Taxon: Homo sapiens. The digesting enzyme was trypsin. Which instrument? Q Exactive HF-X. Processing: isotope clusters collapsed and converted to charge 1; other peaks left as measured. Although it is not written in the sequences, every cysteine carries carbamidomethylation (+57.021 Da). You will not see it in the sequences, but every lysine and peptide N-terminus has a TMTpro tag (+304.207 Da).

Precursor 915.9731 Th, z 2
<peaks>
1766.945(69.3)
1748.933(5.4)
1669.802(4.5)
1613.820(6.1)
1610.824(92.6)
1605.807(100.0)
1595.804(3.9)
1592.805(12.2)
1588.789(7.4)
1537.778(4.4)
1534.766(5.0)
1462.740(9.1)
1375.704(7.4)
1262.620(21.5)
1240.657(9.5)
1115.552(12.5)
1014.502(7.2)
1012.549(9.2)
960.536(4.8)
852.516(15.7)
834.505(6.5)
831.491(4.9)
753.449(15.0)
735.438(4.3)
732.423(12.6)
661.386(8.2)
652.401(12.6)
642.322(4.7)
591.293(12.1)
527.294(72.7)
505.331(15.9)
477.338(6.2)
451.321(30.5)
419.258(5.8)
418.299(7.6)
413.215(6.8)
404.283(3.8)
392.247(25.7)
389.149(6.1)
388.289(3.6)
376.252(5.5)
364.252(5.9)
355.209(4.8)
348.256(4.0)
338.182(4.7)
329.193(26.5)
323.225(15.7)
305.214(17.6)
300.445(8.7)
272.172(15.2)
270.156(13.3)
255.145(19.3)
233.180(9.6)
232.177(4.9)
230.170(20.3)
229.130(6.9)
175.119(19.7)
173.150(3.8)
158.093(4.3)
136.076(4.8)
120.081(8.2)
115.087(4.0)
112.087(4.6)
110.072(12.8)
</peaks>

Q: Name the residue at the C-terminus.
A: R (arginine).

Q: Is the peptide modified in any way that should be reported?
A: The answer is yes: oxidation on M11.

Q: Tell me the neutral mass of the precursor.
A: The calculation (m/z − 1.00728) × 2 returns 1829.932 Da.

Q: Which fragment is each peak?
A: 112.087: R-NH3 immonium, 120.081: F immonium, 158.093: y1-NH3, 175.119: y1, 255.145: y2-NH3, 272.172: y2, 305.214: cleaved tag, 355.209: y3-CH4SO, 364.252: a1, 389.149: internal CLD, 392.247: b1, 477.338: a2, 505.331: b2, 527.294: y5-CH4SO, 591.293: y5, 642.322: y6-CH4SO, 652.401: b3, 735.438: b4-H2O, 753.449: b4, 834.505: b5-H2O, 852.516: b5, 1012.549: b6, 1014.502: y9-CH4SO, 1115.552: y10-CH4SO, 1240.657: b8, 1262.620: y11-CH4SO, 1375.704: y12-CH4SO

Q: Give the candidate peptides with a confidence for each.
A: SIFTVCLDATM[Oxidation]PR (99%)

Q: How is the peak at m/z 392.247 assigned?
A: m/z 392.247 is assigned as b1, that is, the first residue (S), charge 1+.